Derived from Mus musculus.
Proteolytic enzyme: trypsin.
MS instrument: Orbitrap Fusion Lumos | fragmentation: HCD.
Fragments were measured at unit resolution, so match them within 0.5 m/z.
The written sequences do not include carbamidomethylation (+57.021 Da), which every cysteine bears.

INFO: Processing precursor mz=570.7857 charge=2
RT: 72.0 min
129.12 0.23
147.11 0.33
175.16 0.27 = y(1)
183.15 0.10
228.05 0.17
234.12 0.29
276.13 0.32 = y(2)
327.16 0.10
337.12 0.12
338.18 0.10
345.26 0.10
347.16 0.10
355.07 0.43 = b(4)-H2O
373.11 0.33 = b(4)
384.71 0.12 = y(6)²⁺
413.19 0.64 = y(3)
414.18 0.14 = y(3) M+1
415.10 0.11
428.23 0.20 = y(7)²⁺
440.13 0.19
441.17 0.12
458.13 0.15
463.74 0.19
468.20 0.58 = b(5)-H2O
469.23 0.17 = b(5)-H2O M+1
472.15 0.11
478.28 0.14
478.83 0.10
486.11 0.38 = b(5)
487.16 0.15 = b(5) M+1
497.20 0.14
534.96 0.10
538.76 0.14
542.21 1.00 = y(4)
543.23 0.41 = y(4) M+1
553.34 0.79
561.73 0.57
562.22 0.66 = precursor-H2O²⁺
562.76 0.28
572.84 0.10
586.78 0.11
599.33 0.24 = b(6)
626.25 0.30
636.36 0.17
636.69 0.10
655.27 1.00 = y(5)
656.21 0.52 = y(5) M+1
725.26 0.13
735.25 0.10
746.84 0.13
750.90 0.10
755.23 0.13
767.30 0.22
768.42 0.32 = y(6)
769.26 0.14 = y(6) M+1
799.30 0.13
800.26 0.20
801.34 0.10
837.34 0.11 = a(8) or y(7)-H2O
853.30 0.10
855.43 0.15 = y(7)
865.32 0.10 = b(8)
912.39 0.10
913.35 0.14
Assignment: (-17.03)-QSSSLLEHTR (almost certain)
Formula: C47H77N15O18
Calculated monoisotopic mass: 1139.5571 Da
Mass error: -0.2 ppm
Matched intensity: 54%
Species: Mus musculus
Order taken from the database: Q1-S3